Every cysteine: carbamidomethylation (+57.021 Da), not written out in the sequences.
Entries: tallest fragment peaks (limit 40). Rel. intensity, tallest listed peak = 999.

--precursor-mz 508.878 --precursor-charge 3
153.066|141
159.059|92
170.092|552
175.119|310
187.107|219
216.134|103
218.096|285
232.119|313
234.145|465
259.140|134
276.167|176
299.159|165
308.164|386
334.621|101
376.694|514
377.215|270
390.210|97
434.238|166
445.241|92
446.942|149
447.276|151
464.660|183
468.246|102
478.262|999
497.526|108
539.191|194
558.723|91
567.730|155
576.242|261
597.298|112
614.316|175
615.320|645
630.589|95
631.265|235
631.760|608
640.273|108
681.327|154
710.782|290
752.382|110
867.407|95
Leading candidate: NMQW[Dioxidation]DHCTSVSK, 0.40; alternatively anything else, 0.60
Measured neutral mass: 1523.612 Da
Peak labels: 234.145 (y2), 681.327 (y6), 576.242 (y9^2), 640.273 (y10^2), 216.134 (y2-H2O), 567.730 (y9-NH3^2), 631.265 (y10-H2O^2), 631.760 (y10-NH3^2), 218.096 (a2)

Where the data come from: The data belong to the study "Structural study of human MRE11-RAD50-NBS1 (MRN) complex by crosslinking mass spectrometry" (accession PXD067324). Sample species: Homo sapiens. Experimental condition: material: purified recombinant MRN complex with ATM and DNA; strain: Expi293F (expression host); treatment: BS3 crosslinking with 80 bp dsDNA, ATP and ATM; extract: in-gel trypsin digest. Protein digestion was performed with trypsin. These spectra were measured on Orbitrap Exploris 480. Fragment m/z values are singly charged equivalents where a charge could be assigned, and as recorded otherwise.